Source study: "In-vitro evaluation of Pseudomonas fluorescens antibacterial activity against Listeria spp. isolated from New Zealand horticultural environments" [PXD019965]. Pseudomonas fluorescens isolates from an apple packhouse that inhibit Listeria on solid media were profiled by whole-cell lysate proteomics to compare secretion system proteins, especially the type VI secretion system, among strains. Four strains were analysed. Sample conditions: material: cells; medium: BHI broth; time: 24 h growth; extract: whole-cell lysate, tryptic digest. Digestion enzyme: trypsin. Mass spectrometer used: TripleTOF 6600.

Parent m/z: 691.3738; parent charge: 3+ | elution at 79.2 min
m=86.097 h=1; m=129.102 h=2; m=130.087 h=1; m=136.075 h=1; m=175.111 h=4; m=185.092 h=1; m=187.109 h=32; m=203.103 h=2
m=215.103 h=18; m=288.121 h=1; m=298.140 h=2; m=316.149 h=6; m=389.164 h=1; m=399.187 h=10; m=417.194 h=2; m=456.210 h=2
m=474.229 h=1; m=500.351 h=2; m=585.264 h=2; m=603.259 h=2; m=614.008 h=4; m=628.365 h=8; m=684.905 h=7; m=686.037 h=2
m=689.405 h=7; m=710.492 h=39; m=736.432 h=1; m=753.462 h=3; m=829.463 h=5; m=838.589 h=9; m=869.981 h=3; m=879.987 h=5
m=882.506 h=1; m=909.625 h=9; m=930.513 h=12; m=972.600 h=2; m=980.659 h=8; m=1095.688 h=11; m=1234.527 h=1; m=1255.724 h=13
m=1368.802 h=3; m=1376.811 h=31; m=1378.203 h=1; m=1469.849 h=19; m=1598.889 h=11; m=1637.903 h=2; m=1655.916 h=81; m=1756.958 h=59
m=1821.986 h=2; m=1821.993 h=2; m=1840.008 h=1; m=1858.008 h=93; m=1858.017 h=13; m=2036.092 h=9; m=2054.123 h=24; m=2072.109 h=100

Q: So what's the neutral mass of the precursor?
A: 2071.100 Da, calculated as (m/z − 1.00728) × 3.

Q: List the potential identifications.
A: DVTTGETLC(+57.02)DAAKPIILVR (prob. 99%)

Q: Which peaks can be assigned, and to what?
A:
| m/z | ion |
|---|---|
| 86.097 | imm L/I |
| 185.092 | internal-TT-H2O |
| 187.109 | a_2 |
| 203.103 | internal-TT |
| 215.103 | b_2 |
| 288.121 | internal-TGE |
| 298.140 | b_3-H2O |
| 316.149 | b_3 |
| 389.164 | internal-TTGE |
| 399.187 | b_4-H2O |
| 417.194 | b_4 |
| 456.210 | b_5-H2O |
| 500.351 | y_4 |
| 603.259 | b_6 |
| 628.365 | y_11++ |
| 684.905 | y_12++ |
| 710.492 | y_6 |
| 838.589 | y_7 |
| 869.981 | y_16-H2O++ |
| 909.625 | y_8 |
| 980.659 | y_9 |
| 1095.688 | y_10 |
| 1234.527 | b_12 |
| 1255.724 | y_11 |
| 1368.802 | y_12 |
| 1469.849 | y_13 |
| 1598.889 | y_14 |
| 1637.903 | y_15-H2O |
| 1655.916 | y_15 |
| 1756.958 | y_16 |
| 1840.008 | y_17-H2O |
| 1858.008 | y_17 |
| 2072.109 | prec |

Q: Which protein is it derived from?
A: Elongation factor G (fusA, A0A5E6TPG5), residues 391 to 409.